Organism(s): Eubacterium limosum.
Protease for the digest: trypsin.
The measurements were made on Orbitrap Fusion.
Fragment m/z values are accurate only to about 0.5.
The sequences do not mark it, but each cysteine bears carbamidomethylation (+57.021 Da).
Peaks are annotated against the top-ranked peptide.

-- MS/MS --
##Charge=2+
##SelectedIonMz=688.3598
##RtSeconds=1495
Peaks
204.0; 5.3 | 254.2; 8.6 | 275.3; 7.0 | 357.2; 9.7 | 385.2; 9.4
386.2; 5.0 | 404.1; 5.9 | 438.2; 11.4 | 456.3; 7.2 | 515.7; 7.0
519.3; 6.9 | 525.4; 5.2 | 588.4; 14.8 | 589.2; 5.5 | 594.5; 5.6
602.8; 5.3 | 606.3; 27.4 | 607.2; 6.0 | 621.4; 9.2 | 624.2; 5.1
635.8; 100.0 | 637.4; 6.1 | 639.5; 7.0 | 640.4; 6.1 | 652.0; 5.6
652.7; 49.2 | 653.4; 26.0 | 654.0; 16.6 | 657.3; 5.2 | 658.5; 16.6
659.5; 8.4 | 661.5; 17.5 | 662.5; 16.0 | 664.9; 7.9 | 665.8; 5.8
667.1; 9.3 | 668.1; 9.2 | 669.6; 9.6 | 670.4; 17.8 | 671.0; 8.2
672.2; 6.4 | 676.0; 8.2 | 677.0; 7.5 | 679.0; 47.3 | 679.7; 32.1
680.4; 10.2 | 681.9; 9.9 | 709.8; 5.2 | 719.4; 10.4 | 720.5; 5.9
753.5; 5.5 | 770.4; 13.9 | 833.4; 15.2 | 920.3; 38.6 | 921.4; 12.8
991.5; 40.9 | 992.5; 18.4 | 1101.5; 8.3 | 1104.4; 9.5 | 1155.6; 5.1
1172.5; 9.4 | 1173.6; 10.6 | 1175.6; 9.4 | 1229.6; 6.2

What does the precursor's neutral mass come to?
The m/z less the proton mass (1.00728), all multiplied by 2, is 1374.705 Da.

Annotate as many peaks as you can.
y2 204.0, b3-H2O 254.2, y3 275.3, a4 357.2, b4 385.2, y4 404.1, b5-H2O 438.2, b5 456.3, y5 519.3, b6-H2O 525.4, y12++ 588.4, y6 606.3, y6 isotope 607.2, b7 657.3, precursor-H2O++ 679.0, y7 719.4, y7 isotope 720.5, b8-NH3 753.5, b8 770.4, y8 833.4, y9 920.3, y9 isotope 921.4, y10 991.5, y10 isotope 992.5, b11 1101.5, b12-NH3 1155.6, b12 1172.5, y12 1175.6, b13 1229.6

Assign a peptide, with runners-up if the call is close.
VTAIASNLSDEAGK
Probability correct: 0.99
Other possibilities: -

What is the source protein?
PHP domain-containing protein (B2M23_13265, A0AAC9QVE8), residues 123 to 136.

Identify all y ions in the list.
y2, y3, y4, y5, y6, y7, y8, y9, y10 and y12.

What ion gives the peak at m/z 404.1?
mz=404.1; ion=y4; description=the last 4 residues (EAGK), charge 1+

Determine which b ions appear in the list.
b4, b5, b7, b8, b11, b12 and b13.